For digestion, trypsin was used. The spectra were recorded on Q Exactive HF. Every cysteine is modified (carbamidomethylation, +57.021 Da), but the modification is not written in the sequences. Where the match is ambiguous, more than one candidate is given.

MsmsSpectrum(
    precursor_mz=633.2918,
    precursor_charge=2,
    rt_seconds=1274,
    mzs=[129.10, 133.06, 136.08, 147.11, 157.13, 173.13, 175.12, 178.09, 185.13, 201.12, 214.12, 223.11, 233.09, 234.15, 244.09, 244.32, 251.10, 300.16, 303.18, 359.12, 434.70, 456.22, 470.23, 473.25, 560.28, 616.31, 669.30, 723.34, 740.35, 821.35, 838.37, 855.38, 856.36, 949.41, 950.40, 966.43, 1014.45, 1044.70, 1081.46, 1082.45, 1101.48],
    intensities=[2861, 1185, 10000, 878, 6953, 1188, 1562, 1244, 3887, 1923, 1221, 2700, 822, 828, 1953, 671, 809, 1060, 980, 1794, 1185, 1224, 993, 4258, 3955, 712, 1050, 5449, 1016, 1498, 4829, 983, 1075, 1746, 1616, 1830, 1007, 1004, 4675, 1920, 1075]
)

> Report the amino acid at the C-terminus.
R (arginine).

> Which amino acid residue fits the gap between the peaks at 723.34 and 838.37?
Here the gap is 115.03, a match for aspartate (D) with its residue mass of 115.03.

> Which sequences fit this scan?
ALDQDYSPSNR (secure, 99%)

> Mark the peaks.
immonium Y = 136.08 | a2 = 157.13 | y1 = 175.12 | b2 = 185.13 | int(YS-28) = 223.11 | int(YS-18) = 233.09 | int(DQ) = 244.09 | int(YS) = 251.10 | b3 = 300.16 | int(DQD) = 359.12 | y4-17 = 456.22 | y4 = 473.25 | y5 = 560.28 | y6 = 723.34 | y7-17 = 821.35 | y7 = 838.37 | y8-17 = 949.41 | y8 = 966.43 | y9 = 1081.46

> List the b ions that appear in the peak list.
b2 and b3.

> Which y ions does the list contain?
y1, y4, y5, y6, y7, y8 and y9.